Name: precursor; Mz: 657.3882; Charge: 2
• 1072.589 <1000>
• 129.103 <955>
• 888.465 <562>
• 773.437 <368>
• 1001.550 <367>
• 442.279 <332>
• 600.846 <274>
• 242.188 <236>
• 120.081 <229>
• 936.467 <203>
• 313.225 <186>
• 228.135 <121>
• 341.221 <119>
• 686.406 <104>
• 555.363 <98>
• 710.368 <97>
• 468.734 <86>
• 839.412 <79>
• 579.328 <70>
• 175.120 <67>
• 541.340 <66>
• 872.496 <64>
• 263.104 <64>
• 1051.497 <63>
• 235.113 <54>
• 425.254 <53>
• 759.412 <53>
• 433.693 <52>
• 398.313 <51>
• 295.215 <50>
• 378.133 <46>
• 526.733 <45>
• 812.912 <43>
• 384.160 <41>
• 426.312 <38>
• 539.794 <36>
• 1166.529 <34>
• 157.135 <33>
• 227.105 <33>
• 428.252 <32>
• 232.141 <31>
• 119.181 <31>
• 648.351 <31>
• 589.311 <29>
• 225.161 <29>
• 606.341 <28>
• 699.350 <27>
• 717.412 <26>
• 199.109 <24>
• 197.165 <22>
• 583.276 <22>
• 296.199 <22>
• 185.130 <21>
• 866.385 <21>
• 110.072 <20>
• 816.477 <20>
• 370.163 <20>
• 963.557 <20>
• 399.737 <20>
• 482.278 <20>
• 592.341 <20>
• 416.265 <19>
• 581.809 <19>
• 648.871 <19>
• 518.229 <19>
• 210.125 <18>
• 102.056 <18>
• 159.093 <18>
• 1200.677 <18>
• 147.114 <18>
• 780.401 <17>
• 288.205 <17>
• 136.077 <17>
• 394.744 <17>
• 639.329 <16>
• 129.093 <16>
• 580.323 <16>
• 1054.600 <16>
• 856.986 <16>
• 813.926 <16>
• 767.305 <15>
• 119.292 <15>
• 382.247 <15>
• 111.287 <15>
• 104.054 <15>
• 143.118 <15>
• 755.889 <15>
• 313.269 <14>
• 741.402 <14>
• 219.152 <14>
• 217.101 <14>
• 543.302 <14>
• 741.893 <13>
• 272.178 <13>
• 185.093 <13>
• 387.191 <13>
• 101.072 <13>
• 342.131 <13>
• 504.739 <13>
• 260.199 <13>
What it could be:
* LKAIDSMIPIGR: secure
Modifications: none | Intensity explained: 55% | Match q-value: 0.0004 | Measured neutral mass: 1312.762 Da | Cleavage: one end was not made by the enzyme | Residues whose order the peaks leave open: P9-I10
Annotation: imm M (104.05), int(AI-CO) (157.14), y1 (175.12), int(AI) (185.13), b2-NH3 (225.16), y2 (232.14), b2 (242.19), b3-H2O (295.22), b3-NH3 (296.20), b3 (313.23), int(AIDS) (387.19), a4 (398.31), y4-NH3 (425.25), b4 (426.31), int(KAID) (428.25), y4 (442.28), b5 (541.34), y5 (555.36), y11(2+) (600.85), precursor-NH3(2+) (648.87), y6 (686.41), b7-H2O (741.40), b7 (759.41), y7 (773.44), b8 (872.50), y8 (888.47), y9 (1001.55), y10 (1072.59), y11 (1200.68)

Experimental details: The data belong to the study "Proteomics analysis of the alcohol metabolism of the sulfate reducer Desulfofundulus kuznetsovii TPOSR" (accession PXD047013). Species: Desulfofundulus sp. TPOSR. Sample conditions: strain: TPOSR (DSM 110707); genome: GCF_011393055.1; material: cells; treatment: methanol (20 mM) as electron donor; time: mid-exponential phase. Protein cleavage by trypsin. MS/MS on Orbitrap Exploris 480, fragmentation by HCD.